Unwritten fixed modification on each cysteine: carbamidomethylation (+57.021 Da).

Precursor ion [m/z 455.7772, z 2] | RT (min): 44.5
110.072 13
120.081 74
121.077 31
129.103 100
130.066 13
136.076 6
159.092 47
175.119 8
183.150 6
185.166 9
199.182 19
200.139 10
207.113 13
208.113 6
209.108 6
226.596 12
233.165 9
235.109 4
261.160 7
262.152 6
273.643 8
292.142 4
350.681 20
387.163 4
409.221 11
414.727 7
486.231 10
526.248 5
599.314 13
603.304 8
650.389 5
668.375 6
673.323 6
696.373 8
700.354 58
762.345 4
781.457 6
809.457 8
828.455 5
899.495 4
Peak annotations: 261.16 b2 | 650.39 b5 | 129.10 y1-H2O | 233.17 a2 | 120.08 Imm-F | 136.08 Imm-Y
Proposed peptide: FLIYLNK [probable]
Modifications: none
Chemical formula: C46H71N9O10
Calculated monoisotopic mass: 909.5324 Da
Mass error: +8.2 ppm
Matched intensity: 34%
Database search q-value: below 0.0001
Measured neutral mass: 909.540 Da
Looks chimeric with: ILVDRDPIKTSFEEWAKPGHFSR/6 at m/z 455.58, with 175.12 y1 | 262.15 y2 | 409.22 y3 | 603.30 y5 | 700.35 y6 | 809.46 b7

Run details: Organism of origin: Arabidopsis thaliana. Thylakoid proteins reduced (TCEP), alkylated (iodoacetamide), trypsin in-solution digest, C18 desalting; nano-LC (Ultimate 3000, PepMap C18) on Orbitrap Exploris 240 with a long acetonitrile gradient; 15N metabolic labelling for turnover. Experimental condition: strain: Col-0; genotype: wild type; treatment: 15N metabolic labelling. Proteins were proteolysed with trypsin. Mass spectrometer Orbitrap Exploris 240, fragmentation HCD.